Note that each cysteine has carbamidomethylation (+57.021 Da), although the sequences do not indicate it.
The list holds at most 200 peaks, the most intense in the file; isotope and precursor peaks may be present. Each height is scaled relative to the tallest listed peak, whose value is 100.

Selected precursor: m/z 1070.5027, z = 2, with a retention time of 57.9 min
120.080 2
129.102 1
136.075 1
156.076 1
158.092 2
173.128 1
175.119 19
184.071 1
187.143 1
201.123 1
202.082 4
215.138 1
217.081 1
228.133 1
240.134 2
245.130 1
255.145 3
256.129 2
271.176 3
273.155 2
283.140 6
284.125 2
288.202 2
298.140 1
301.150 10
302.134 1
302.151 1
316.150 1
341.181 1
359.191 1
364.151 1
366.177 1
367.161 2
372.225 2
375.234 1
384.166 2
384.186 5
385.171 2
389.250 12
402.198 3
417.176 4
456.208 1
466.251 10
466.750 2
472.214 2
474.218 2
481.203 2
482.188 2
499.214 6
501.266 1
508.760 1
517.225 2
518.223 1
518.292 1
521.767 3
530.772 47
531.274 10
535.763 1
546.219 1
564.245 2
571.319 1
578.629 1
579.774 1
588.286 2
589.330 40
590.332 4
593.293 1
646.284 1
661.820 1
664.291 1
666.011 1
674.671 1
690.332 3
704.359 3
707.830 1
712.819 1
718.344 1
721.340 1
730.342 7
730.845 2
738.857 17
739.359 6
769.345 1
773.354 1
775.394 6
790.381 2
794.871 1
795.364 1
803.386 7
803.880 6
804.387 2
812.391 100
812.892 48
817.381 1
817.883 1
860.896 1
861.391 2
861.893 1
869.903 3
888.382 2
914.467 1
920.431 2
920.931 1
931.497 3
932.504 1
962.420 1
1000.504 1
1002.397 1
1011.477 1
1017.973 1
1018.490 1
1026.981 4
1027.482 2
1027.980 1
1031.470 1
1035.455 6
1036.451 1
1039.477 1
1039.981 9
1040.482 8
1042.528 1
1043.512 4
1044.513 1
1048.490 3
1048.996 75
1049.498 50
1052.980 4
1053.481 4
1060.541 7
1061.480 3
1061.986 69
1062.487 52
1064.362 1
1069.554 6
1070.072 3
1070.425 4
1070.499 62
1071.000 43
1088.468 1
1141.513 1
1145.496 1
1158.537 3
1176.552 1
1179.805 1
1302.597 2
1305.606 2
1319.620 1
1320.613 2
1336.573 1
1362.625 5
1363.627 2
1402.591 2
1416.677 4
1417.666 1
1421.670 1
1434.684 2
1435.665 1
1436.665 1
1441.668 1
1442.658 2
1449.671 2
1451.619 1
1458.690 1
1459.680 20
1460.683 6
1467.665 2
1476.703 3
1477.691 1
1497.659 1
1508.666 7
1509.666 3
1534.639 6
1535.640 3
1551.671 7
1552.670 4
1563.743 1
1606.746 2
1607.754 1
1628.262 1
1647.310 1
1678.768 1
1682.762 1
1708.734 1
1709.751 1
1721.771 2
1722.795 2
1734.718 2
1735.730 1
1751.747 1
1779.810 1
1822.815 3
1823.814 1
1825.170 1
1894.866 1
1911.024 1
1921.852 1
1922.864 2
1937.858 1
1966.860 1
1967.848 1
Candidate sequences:
  [+43.0058]-GTVTDFPGFDERADAETLR	very high
Mods: carbamylation on the N-terminus
Chemical formula: C91H138N26O34
Theoretical neutral mass: 2138.9869 Da
Protein: Annexin A5 (ANXA5, P08758)
Residues: 7-25
Species: Homo sapiens
Observed mass: 2138.991 Da
Order not shown by the fragments: G1-T2
Peak assignments: 812.391: y14(2+); 1061.986: precursor-NH3(2+); 1070.499: precursor(2+); 1062.487: precursor-NH3(2+) 13C; 812.892: y14(2+) 13C; 530.772: y9(2+); 1071.000: precursor(2+) 13C; 589.330: y5; 1459.680: y13-NH3; 175.119: y1; 738.857: y13(2+); 389.250: y3; 531.274: y9(2+) 13C; 301.150: b3; 1551.671: b14; 803.386: y14-H2O(2+); 1060.541: y9; 730.342: y13-NH3(2+); 283.140: b3-H2O; 1534.639: b14-NH3; 1460.683: y13-NH3 13C; 499.214: b5-H2O; 739.359: y13(2+) 13C; 775.394: y7; 1362.625: y12-NH3; 384.186: b4-H2O; 1043.512: y9-NH3; 590.332: y5 13C; 202.082: b2; 417.176: DFPG internal; 1552.670: b14 13C; 1535.640: b14-NH3 13C; 521.767: y9-H2O(2+); 402.198: b4; 1476.703: y13; 1822.815: y16-NH3; 869.903: y15(2+); 704.359: y6; 271.176: y2-NH3; 1158.537: y10-NH3; 931.497: y8; 690.332: y12(2+); 284.125: AET-H2O internal; 588.286: y10(2+); 1363.627: y12-NH3 13C; 273.155: a3; 472.214: DERA internal; 1721.771: y15-NH3; 1734.718: b16-NH3; 1606.746: y14-NH3; 920.431: y16(2+); 1305.606: y11-NH3; 288.202: y2; 861.391: y15-NH3(2+); 158.092: y1-NH3; 517.225: b5; 372.225: y3-NH3; 730.845: y13-NH3(2+) 13C; 120.080: Imm-F; 302.151: FPG internal; 316.150: VTD internal; 1042.528: y9-H2O; 1751.747: b16; 518.292: y4; 187.143: TL-CO internal; 920.931: y16(2+) 13C; 364.151: TDF internal; 1823.814: y16-NH3 13C; 184.071: b2-H2O; 914.467: y8-NH3; 1458.690: y13-H2O; 861.893: y15-NH3(2+) 13C; 173.128: TV-CO internal; 1011.477: y18-H2O(2+); 860.896: y15-H2O(2+); 661.820: y11(2+); 201.123: TV internal; 1044.513: y9-NH3 13C; 932.504: y8 13C; 215.138: TL internal; 546.219: PGFDE internal; 298.140: VTD-H2O internal; 1735.730: b16-NH3 13C; 245.130: FP internal; 571.319: y5-H2O; 518.223: b5 13C; 501.266: y4-NH3; 579.774: y10-NH3(2+); 1607.754: y14-NH3 13C; 664.291: b6; 302.134: AET internal; 217.081: TD internal; 646.284: b6-H2O

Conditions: Sample organism: Homo sapiens. Proteolysis: trypsin. The method of fragmentation was HCD.